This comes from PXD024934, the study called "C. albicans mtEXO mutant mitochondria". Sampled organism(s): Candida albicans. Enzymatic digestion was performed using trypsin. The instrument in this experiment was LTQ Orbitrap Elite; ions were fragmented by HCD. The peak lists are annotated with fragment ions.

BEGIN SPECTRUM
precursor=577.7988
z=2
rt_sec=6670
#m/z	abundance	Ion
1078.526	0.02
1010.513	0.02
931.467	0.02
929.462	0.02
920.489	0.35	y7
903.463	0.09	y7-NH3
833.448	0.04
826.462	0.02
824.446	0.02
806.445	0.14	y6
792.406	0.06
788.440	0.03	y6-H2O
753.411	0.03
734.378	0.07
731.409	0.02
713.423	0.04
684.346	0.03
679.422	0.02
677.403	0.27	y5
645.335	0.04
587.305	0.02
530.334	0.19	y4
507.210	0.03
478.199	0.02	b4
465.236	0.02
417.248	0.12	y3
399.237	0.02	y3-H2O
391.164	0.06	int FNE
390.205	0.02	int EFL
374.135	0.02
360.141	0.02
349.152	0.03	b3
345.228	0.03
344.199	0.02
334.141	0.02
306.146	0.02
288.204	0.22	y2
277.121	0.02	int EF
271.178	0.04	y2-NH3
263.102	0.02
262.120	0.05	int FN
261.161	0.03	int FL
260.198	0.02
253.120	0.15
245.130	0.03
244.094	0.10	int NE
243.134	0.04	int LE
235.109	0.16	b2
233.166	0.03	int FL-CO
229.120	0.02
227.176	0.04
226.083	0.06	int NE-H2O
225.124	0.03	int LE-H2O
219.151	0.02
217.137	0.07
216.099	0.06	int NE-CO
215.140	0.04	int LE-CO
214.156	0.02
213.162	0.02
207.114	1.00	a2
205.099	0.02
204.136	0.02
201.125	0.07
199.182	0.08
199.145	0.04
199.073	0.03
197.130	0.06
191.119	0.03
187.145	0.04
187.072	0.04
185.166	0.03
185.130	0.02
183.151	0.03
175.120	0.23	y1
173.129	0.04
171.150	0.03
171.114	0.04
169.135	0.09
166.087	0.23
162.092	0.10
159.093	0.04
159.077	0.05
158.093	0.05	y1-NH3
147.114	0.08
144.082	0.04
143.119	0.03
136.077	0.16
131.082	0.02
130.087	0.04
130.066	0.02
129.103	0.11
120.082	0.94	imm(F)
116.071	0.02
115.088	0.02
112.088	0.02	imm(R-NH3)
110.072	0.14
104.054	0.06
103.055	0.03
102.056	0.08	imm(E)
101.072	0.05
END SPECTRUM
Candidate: SFNEFLELR, high, 99%
Elemental formula: C53H79N13O16 | Monoisotopic mass: 1153.5768 Da | Matched intensity: 60% | Bonds covered: 7 of 8 | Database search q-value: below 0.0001 | Source protein: isoleucine--tRNA ligase (CAALFM_CR03400WA, A0A1D8PSG5) | Position in protein: 855-863 | Taxon: Candida albicans | Observed mass: 1153.583 Da | Stretches of unproven order: S1-F2